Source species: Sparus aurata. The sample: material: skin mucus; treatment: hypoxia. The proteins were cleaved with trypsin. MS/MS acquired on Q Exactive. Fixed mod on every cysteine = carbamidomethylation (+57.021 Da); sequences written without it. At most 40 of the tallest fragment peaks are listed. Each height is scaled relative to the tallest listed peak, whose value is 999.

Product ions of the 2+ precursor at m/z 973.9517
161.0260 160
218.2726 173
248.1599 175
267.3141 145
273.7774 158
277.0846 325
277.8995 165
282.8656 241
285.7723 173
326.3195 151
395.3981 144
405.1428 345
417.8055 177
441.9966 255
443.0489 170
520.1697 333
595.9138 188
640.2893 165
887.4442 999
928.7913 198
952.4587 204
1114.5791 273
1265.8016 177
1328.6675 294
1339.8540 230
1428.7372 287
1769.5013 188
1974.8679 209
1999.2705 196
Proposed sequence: M[+15.9949]EGADVDVNLPEANIDTK
Confidence in the match: strong, 90%
Mods: oxidation on M1 | Calculated monoisotopic mass: 1945.8939 Da | Precursor mass error: -2.6 ppm | Share of listed intensity explained: 42% | Bonds covered: 7 of 17 | Protein: AHNAK nucleoprotein (AHNAK, A0A671VWS5) | Position in protein: 1877-1894 | Species: Sparus aurata | Neutral mass: 1945.889 Da | Order not fixed by the main ion series: M1-E2, G3-A4, D7-V8, N9-L10, P11-D16, T17-K18
Peaks accounted for:
* 248.16 = y2
* 277.08 = b2
* 405.14 = b4
* 520.17 = b5
* 640.29 = int(PEANID)
* 887.44 = y8
* 1114.58 = y10
* 1328.67 = y12